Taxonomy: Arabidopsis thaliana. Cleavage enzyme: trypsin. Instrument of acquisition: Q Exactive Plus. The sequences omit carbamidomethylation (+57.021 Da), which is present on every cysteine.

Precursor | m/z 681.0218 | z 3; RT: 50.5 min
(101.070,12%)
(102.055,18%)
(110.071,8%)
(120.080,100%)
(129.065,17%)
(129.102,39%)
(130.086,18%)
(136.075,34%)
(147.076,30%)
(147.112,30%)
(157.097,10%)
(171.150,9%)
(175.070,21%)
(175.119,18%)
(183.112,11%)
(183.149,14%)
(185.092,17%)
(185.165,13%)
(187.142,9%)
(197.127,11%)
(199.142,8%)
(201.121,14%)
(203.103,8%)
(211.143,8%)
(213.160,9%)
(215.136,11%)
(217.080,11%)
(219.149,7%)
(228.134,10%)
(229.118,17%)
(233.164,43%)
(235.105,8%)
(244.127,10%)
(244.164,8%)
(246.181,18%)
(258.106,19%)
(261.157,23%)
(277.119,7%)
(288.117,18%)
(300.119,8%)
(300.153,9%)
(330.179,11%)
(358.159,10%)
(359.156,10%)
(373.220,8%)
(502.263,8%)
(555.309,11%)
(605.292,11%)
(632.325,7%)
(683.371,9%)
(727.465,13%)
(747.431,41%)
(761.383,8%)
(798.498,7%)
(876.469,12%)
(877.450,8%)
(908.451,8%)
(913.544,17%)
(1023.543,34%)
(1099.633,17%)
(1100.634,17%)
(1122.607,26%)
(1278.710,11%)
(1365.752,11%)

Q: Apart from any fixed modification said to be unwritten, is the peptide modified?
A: None to report.

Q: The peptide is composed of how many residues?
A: A total of 19 residues.

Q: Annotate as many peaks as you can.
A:
ion	m/z
y1 +K	147.11
y2 +V	246.18
y6	747.43
y7 +E	876.47
y8 +F	1023.54
y9 +V	1122.61
y11 +GV	1278.71
y12 +S	1365.75
y12²⁺	683.37
b2 +SS	175.07
y1-H2O	129.10
y1-NH3	130.09
b3-H2O	258.11
b4-H2O	359.16
a2	147.08
internal-SGV	244.13
internal-TDA	288.12
internal-DAL	300.15
internal-PFK	373.22
internal-EPFK	502.26
imm. E	102.06
imm. F	120.08

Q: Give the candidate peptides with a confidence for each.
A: SSTTDALSGVVFEPFKEVK (very high)